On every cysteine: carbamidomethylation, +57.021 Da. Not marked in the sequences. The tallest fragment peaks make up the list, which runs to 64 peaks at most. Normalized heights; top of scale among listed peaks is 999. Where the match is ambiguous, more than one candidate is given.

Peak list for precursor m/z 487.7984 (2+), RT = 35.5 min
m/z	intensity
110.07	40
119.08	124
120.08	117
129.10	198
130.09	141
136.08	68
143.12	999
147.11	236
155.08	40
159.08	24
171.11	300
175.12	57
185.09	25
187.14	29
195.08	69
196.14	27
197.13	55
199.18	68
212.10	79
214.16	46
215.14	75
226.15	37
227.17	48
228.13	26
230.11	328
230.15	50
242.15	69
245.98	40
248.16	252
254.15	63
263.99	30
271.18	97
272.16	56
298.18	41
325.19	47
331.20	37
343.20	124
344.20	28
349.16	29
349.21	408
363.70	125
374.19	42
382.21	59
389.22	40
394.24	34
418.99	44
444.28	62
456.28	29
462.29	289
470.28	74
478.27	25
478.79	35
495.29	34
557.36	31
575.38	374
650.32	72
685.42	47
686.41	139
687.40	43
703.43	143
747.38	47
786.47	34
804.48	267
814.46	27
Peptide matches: {"GLTQILTTK": "about even", "GLTQLLTTK": "about even"}
I/L variants: identical fragment masses.
Peak identities, taking the likeliest candidate: a2 (143.12), y3 (349.21), y5 (575.38), internal TQ (230.11), b2 (171.11), y4 (462.29), y7 (804.48), y2 (248.16), y1 (147.11), y1-18 (129.10), y6 (703.43), y1-17 (130.09), y6-17 (686.41), internal TQ-18 (212.10), internal LT (215.14), internal QI (242.15), internal IL-28 (199.18), b3-18 (254.15), y4-18 (444.28), b4-18 (382.21), b3 (272.16), internal LT-18 (197.13), y2-18 (230.15), internal IL (227.17), y6-18 (685.42), internal QI-28 (214.16), y3-18 (331.20), prec-18^2 (478.79), y7-18 (786.47), b5-18 (495.29), y5-18 (557.36), internal LT-28 (187.14), internal LTQI (456.28)

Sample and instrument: Digested with trypsin. Instrument used: Q Exactive. Fragmentation used: HCD.